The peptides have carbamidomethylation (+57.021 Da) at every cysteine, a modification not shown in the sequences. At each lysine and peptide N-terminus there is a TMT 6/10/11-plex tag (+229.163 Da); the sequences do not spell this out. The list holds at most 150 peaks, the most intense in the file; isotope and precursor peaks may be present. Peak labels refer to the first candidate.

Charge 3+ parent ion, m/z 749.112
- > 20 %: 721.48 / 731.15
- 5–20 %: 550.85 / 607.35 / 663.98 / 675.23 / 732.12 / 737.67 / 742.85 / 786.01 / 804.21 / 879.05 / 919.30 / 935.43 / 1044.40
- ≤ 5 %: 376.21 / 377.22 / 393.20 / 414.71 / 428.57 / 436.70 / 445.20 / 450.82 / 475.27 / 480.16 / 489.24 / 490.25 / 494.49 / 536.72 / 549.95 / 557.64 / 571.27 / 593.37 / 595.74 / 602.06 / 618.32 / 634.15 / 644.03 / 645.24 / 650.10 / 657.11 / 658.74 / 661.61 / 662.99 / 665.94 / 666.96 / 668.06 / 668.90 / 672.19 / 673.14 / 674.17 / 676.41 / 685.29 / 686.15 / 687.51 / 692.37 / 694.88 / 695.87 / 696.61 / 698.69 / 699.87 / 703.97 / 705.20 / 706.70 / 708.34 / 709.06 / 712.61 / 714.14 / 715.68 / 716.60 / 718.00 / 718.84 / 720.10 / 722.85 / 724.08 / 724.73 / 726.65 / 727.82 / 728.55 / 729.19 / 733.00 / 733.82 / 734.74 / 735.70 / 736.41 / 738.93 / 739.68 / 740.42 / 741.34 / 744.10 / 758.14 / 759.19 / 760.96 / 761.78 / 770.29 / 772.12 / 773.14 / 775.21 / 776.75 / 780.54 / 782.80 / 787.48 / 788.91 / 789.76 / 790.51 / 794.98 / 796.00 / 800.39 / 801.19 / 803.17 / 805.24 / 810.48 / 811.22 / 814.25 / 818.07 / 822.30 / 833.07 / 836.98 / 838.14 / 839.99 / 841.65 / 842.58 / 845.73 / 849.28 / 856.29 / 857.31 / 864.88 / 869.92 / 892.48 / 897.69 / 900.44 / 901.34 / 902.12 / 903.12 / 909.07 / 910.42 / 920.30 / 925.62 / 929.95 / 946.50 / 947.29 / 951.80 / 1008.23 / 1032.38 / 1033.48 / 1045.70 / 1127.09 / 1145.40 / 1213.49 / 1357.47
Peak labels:
721.48  b9^2
879.05  b12^2
607.35  b7^2
786.01  b10^2
663.98  b8^2
804.21  y5
550.85  b6^2
675.23  y4
919.30  y6
935.43  b13^2
737.67  y11^2
376.21  y1
1032.38  y7
489.24  y2
814.25  b11^2
450.82  b4^2
805.24  y5+i
676.41  y4+i
1033.48  y7+i
920.30  y6+i
377.22  y1+i
490.25  y2+i
Ranked matches:
  SKPESLILDEGELK [firm]
PTMs: only the fixed ones | Calculated mass: 2244.3185 Da | Protein match: Unconventional myosin-IXa (Myo9a, Q8C170) | Position in protein: 1343-1356

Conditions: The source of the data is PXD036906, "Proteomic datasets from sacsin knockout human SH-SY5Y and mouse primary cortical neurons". Species of origin: Mus musculus. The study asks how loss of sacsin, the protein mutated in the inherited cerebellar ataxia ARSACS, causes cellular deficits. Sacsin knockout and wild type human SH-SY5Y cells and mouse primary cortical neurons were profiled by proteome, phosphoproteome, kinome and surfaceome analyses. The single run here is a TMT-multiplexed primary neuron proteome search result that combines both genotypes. Proteolysis: trypsin. The spectra were recorded with CID fragmentation. Fragment masses are of low resolution, good to about 0.5 m/z.